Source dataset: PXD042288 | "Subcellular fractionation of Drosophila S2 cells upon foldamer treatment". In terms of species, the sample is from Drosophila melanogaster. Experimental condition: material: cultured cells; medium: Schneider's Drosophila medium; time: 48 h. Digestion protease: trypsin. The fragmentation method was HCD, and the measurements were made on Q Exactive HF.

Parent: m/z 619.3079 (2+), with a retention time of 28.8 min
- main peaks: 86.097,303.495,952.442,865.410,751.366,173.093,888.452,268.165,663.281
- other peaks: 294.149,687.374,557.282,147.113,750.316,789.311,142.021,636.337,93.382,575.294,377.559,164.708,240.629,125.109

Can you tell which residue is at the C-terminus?
Lysine [K].

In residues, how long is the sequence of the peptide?
It has 12 residues.

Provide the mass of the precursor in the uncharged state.
1236.601 Da [(m/z − 1.00728) × 2].

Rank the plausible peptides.
ATISNDGATIM(ox)K, high

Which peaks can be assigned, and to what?
86.097 is imm. L/I | 147.113 is y1 | 173.093 is b2 | 268.165 is b3-18 | 294.149 is y2 | 636.337 is y6 | 751.366 is y7 | 865.410 is y8 | 952.442 is y9

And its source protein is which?
T-complex protein 1 subunit eta (CCT7, Q9VHL2), residues 55 to 66.

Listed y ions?
y1, y2, y6, y7, y8 and y9.

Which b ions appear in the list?
b2.

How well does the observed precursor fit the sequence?
The calculated m/z is 619.3083, so the error is -0.6 ppm.